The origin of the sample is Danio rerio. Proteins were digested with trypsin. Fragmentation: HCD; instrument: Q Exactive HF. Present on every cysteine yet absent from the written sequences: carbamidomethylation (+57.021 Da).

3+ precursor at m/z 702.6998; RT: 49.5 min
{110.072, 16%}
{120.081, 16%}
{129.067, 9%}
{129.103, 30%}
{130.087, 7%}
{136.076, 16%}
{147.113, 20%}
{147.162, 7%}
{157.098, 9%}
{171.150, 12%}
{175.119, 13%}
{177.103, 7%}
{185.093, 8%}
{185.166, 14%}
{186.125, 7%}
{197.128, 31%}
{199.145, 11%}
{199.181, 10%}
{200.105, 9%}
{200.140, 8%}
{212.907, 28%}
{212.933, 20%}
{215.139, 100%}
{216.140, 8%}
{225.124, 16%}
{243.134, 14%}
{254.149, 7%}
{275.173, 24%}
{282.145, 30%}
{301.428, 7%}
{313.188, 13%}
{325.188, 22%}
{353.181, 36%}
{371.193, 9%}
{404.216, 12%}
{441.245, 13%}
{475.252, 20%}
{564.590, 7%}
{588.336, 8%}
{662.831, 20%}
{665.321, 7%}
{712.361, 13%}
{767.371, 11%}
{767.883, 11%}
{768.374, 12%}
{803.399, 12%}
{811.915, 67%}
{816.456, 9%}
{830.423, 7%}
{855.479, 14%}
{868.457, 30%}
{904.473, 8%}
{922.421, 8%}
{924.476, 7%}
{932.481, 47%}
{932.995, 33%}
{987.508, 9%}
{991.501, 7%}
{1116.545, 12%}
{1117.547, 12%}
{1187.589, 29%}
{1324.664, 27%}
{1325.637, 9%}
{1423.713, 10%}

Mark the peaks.
110.072 → immonium H
129.067 → internal GA
129.103 → y1-H2O
130.087 → y1-NH3
147.113 → y1
200.105 → internal AQ
200.140 → y2-H2O
215.139 → a2
225.124 → b2-H2O
243.134 → b2
275.173 → y3
282.145 → b3-H2O
313.188 → internal IAQ
353.181 → b4-H2O
371.193 → b4
404.216 → y4
475.252 → y5
588.336 → y6
662.831 → y13++
712.361 → y14++
767.883 → y15-NH3++
803.399 → y16-NH3++
811.915 → y16++
816.456 → y8
868.457 → y17++
932.481 → y19++
987.508 → y10
1116.545 → y11
1117.547 → y11 iso1
1187.589 → y12
1324.664 → y13
1423.713 → y14

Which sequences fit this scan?
EIGAIAQVHAENGDLIAEGAK (prob. 99%)

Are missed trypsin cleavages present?
Zero missed sites.

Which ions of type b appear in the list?
b2 and b4.